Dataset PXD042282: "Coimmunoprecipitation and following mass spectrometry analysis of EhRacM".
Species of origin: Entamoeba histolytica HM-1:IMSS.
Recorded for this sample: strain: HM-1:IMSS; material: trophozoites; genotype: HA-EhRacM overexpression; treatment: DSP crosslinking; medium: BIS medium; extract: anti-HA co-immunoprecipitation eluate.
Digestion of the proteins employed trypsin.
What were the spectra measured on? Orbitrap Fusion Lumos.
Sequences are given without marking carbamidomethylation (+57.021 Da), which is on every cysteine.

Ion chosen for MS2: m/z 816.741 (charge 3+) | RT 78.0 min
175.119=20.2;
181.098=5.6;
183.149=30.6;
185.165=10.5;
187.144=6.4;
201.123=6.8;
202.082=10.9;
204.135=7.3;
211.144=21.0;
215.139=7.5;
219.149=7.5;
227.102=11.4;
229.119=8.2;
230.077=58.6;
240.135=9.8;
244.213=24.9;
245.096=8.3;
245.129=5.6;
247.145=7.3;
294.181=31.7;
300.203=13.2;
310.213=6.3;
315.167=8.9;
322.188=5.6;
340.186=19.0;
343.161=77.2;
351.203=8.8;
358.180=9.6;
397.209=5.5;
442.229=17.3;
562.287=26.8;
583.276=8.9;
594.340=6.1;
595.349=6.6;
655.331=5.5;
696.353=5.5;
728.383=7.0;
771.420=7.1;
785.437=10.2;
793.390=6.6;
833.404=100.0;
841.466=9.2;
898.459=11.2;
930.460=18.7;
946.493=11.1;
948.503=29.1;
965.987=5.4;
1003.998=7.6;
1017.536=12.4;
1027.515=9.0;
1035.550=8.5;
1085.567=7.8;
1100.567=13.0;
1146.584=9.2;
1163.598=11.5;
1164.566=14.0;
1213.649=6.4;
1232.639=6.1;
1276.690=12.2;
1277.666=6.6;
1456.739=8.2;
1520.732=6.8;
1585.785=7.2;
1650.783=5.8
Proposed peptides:
  NDIVFPIEGGEIM(ox)AIPNHYFR, confident
Modified residues: oxidation on M13; Share of listed intensity explained: 60%; Bond coverage: 11 of 20; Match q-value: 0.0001; Source protein: Uncharacterized protein (EHI_194850, C4M400); Location: 409-429; Species: Entamoeba histolytica; Order taken from the database: N1-D2, P6-E8, G9-I12, P16-Y19
Ion assignments: 175.12 (y1), 183.15 (int PI-CO), 201.12 (int DI-CO), 202.08 (a2), 211.14 (int PI), 219.15 (int VF-CO), 229.12 (int DI), 230.08 (b2), 245.13 (int FP), 247.15 (int VF), 315.17 (a3), 322.19 (y2), 340.19 (int PIE), 343.16 (b3), 397.21 (int PIEG), 442.23 (b4), 583.28 (int PIEGGE), 833.40 (y6), 898.46 (y16-CH4SO(2+)), 930.46 (y16(2+)), 946.49 (y7), 1004.00 (y17(2+)), 1017.54 (y8), 1100.57 (y9-CH4SO), 1164.57 (y9), 1213.65 (y10-CH4SO), 1456.74 (y13-CH4SO), 1520.73 (y13), 1585.79 (y14-CH4SO)